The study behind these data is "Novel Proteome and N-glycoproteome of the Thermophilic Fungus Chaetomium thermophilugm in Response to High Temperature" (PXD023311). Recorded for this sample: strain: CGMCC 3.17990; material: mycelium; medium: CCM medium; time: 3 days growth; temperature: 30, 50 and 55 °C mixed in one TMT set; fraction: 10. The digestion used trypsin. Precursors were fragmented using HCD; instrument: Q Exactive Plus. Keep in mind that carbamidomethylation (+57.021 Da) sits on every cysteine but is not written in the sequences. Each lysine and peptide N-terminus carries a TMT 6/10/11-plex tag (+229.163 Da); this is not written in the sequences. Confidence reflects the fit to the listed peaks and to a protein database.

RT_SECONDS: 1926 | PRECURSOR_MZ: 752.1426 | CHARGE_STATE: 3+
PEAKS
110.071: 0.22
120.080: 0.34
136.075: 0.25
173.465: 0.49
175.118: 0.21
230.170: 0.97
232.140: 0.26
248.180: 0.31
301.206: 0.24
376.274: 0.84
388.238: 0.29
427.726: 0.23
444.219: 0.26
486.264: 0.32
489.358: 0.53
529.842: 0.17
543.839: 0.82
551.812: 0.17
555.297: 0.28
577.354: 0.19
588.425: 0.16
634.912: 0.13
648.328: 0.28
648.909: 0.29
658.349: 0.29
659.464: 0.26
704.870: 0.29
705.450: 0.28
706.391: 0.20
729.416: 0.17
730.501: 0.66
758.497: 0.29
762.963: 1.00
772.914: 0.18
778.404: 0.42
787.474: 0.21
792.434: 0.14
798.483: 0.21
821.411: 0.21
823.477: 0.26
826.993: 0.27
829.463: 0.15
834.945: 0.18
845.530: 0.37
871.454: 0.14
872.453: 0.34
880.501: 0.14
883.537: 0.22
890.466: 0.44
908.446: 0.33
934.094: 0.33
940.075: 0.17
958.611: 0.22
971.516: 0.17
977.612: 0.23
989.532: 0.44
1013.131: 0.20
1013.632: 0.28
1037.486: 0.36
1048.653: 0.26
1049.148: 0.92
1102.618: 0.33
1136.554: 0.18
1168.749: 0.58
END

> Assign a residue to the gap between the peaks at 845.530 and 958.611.
The step is 113.081; leucine or isoleucine (L/I) has residue mass 113.084 and matches it.

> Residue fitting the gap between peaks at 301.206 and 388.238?
The interval measures 87.032 and matches serine (S), residue mass 87.032.

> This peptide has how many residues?
Its length is 15 residues.

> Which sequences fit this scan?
{"ASPMLKPLLDAGIIK": "99%"}

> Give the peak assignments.
- whole tag, 230.17
- b1+, 301.21
- y1+, 376.27
- b2+, 388.24
- y2+, 489.36
- b6++, 543.84
- b8++, 648.91
- y4+, 659.46
- b9++, 705.45
- b5+, 729.42
- y5+, 730.50
- b10++, 762.96
- b11++, 798.48
- b12++, 826.99
- y6+, 845.53
- b13++, 883.54
- y13++, 934.09
- b14++, 940.08
- y7+, 958.61
- y14++, 977.61
- y9+, 1168.75

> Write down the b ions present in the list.
b1, b2, b5, b6, b8, b9, b10, b11, b12, b13 and b14.

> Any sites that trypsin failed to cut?
Missed cleavages: none.